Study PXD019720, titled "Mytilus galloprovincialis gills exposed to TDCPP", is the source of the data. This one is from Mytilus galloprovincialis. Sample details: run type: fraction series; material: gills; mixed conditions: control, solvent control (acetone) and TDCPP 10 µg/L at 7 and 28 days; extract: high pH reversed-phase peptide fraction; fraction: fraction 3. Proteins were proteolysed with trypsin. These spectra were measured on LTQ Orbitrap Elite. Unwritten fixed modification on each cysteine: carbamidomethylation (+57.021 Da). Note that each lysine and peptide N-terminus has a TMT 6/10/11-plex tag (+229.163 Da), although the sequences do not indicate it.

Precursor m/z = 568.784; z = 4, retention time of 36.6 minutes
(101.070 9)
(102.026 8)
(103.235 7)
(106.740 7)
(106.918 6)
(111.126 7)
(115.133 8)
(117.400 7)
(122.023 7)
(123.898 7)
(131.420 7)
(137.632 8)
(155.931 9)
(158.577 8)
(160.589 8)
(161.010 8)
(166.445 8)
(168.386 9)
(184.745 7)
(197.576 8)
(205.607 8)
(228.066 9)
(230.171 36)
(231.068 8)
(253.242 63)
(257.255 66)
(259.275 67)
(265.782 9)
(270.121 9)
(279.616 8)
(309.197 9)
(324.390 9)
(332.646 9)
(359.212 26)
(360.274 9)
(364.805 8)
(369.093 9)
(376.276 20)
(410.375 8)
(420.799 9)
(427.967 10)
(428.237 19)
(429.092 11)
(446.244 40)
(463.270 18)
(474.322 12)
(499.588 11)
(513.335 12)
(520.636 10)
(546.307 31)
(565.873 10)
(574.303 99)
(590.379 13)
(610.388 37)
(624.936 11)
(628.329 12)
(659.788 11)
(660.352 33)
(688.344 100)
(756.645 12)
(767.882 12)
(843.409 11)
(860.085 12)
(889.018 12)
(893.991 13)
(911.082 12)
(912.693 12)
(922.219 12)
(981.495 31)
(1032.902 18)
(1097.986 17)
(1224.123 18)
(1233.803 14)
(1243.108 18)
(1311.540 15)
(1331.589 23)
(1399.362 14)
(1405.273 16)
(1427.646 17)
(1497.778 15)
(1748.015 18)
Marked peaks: 376.276 -> y1 +K; 513.335 -> y2 +H; 610.388 -> y3 +P; 628.329 -> y8++; 359.212 -> b1 +E; 446.244 -> b2 +S; 574.303 -> b3 +Q; 688.344 -> b4 +N; 428.237 -> b2-H2O; 546.307 -> a3; 660.352 -> a4; 101.070 -> Q immonium; 230.171 -> intact tag
Peptide call: ESQNVDDSQNCRPHK
ID confidence: high
PTMs: only the fixed ones | Calculated mass: 2271.1068 Da | Matched intensity: 34% | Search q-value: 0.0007 | Protein: Heterogeneous nuclear ribonucleoprotein A1/A3 (MGAL_10B024018, A0A8B6D100) | Protein positions: 94-108 | Order not fixed by the main ion series: V5-D7, S8-R12